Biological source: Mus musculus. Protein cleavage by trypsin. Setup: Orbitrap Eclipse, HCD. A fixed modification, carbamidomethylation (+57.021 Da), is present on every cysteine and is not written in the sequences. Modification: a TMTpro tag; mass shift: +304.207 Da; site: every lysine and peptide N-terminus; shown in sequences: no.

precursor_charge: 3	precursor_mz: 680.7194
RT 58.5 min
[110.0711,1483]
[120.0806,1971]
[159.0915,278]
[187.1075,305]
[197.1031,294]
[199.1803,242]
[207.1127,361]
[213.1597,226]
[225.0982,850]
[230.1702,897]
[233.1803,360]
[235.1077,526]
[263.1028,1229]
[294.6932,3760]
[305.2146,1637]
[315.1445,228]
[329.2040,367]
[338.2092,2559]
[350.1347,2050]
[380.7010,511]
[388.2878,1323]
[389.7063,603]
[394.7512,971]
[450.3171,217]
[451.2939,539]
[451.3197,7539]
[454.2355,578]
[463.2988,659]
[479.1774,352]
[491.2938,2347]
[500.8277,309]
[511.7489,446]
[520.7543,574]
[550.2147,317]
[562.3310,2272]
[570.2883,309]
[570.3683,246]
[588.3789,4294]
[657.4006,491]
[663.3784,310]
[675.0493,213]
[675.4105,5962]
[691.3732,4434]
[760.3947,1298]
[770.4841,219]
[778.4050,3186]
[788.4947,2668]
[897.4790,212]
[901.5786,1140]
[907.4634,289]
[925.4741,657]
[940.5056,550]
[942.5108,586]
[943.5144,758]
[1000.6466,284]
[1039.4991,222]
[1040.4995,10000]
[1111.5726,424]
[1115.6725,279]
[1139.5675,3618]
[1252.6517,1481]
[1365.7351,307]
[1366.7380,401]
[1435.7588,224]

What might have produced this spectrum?
WAESFDVLLSHK
Reliability: very strong, 99%
Not ruled out: none found

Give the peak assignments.
imm. H at 110.07, imm. F at 120.08, imm. W at 159.09, int(SH-CO) at 197.10, int(SF-CO) at 207.11, int(VL) at 213.16, int(SH) at 225.10, int(SF) at 235.11, int(FD) at 263.10, y2++ at 294.69, tag ion at 305.21, y3-H2O++ at 329.20, y3++ at 338.21, int(SFD) at 350.13, y4++ at 394.75, y5++ at 451.29, y1+ at 451.32, a1+ at 463.30, int(ESFD) at 479.18, b1+ at 491.29, y6++ at 500.83, b2+ at 562.33, y2-H2O+ at 570.37, y2+ at 588.38, y3-H2O+ at 657.40, a3+ at 663.38, precursor-NH3+++ at 675.05, y3+ at 675.41, b3+ at 691.37, b4-H2O+ at 760.39, y4-H2O+ at 770.48, b4+ at 778.41, y4+ at 788.49, a5+ at 897.48, y5+ at 901.58, b5-H2O+ at 907.46, b5+ at 925.47, y6+ at 1000.65, b6+ at 1040.50, a7+ at 1111.57, y7+ at 1115.67, b7+ at 1139.57, b8+ at 1252.65, b9+ at 1365.74, b9+ 13C at 1366.74

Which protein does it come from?
Regulator of G-protein signaling 8 (Rgs8, Q8BXT1), residues 53 to 64.

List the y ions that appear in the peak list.
y1, y2, y3, y4, y5, y6 and y7.

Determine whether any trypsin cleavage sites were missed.
Count: 0.

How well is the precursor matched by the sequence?
Expected m/z 680.7185; deviation +1.3 ppm.